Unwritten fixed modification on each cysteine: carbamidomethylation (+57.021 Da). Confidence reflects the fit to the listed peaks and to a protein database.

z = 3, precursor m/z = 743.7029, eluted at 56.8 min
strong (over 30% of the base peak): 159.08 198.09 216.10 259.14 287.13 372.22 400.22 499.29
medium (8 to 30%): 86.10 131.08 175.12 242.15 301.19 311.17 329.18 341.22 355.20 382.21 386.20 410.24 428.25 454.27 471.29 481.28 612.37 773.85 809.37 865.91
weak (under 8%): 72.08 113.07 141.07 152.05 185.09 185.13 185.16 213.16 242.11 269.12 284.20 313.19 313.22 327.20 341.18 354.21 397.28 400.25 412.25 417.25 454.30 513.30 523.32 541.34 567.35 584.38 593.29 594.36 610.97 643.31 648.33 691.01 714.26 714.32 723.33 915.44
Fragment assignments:
72.08  immonium V
86.10  immonium L/I
131.08  a(2)
141.07  b(2)-H2O
159.08  b(2)
175.12  y(1)
185.13  internal AL
185.16  internal LV-CO
198.09  b(3)-H2O
213.16  internal LV
216.10  b(3)
242.15  internal GAL
259.14  a(4)
269.12  b(4)-H2O
284.20  internal ALV
287.13  b(4)
329.18  internal SGAL
341.22  internal GALV
372.22  a(5)
382.21  b(5)-H2O
397.28  internal ALVL
400.22  b(5)
417.25  y(3)
471.29  a(6)
481.28  b(6)-H2O
499.29  b(6)
584.38  a(7)
594.36  b(7)-H2O
612.37  b(7)
643.31  y(10)++
691.01  y(18)+++
714.32  y(11)-H2O++
723.33  y(11)++
773.85  y(12)++
809.37  y(13)++
865.91  y(14)++
915.44  y(15)++
Candidates, best first: {"ASGALVLATCTSHEREELER": "99%"}
Modified residues: only the fixed ones; Molecular formula: C91H153N29O34S; Monoisotopic mass: 2228.0855 Da; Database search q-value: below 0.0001; Protein match: Probable phosphatase HAD1 (HAD1, J9VX38); Protein positions: 240-259; Taxon: Cryptococcus neoformans; Measured neutral mass: 2228.087 Da

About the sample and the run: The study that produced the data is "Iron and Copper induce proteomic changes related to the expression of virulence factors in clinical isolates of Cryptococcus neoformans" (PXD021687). Species sampled: Cryptococcus neoformans VNI. Sample conditions: strain: clinical isolate 2807 (VNI); material: cytoplasmic protein extract of yeast cells; medium: minimal medium. Peptides were generated by digestion with trypsin. Recorded on Q Exactive HF.